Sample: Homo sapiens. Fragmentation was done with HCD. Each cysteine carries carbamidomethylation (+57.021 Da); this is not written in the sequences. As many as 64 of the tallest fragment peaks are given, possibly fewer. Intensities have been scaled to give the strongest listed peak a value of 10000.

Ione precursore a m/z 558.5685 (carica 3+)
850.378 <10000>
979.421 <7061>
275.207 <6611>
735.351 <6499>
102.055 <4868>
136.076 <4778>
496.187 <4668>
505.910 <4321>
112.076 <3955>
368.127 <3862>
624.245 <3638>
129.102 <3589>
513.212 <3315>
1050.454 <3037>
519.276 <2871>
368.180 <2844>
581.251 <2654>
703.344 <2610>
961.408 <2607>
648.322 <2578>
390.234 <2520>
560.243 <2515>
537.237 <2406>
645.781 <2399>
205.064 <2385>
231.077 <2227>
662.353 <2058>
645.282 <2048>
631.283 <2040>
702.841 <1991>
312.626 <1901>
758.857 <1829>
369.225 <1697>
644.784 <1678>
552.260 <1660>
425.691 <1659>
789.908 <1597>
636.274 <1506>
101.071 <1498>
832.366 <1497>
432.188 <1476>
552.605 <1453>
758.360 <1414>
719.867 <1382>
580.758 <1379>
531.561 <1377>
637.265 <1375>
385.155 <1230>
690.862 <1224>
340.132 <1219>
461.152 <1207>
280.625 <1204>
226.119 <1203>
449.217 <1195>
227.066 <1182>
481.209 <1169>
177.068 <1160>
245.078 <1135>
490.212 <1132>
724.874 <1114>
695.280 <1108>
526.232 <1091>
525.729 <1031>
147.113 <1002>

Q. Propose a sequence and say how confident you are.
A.
* M[+15.9949]GYQQAEDSEEDKK, 99%

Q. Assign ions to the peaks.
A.
y1	147.113
y2	275.207
y3	390.234
y4	519.276
y5	648.322
y6	735.351
y6(2+)	368.180
y7	850.378
y7(2+)	425.691
y8	979.421
y8(2+)	490.212
y9	1050.454
y9(2+)	525.729
b2	205.064
b3	368.127
b4	496.187
b5	624.245
b6	695.280
y1-H2O	129.102
y7-H2O	832.366
y8-H2O	961.408
y8-H2O(2+)	481.209
y10-H2O(2+)	580.758
y10-NH3(2+)	581.251
y11-H2O(2+)	644.784
y11-NH3(2+)	645.282
b4-CH4SO	432.188
b5-CH4SO	560.243
b6-CH4SO	631.283
a2	177.068
a3	340.132
parent-CH4SO(3+)	537.237
ED-H2O internal	227.066
ED internal	245.078
EDSE internal	461.152
imm(Q)	101.071
imm(E)	102.055
imm(Y)	136.076
y9(2+) iso1	526.232
y11-NH3(2+) iso1	645.781

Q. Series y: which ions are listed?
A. y1, y2, y3, y4, y5, y6, y7, y8 and y9.

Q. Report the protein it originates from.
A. Palmdelphin (PALMD, Q9NP74), residues 418 to 431.

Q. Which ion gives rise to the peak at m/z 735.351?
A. The peak at m/z 735.351 belongs to y6, i.e. the last 6 residues (SEEDKK), charge 1+.